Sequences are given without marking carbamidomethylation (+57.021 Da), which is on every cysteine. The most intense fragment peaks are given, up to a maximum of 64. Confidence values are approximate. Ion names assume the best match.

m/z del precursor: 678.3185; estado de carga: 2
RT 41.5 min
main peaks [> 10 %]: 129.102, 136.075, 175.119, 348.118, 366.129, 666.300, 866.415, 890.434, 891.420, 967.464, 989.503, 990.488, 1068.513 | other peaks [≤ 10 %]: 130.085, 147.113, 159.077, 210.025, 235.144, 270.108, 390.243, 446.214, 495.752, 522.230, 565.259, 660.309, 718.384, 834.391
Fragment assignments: b2 159.077, y1 175.119, b3-H2O 270.108, y5 565.259, y6 666.300, y8 866.415, y9 967.464, y10 1068.513
Potential peptides:
1. ASETTSLTSSSER, probability 99%
Molecular formula: C52H90N16O26
Mass error: +0.9 ppm
Bond coverage: 7 of 12
Order taken from the database: A1-S2, S6-L7, S9-E12

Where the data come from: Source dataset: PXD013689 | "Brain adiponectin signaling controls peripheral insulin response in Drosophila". Source species: Drosophila melanogaster. For digestion, trypsin was used. Spectra from Q Exactive.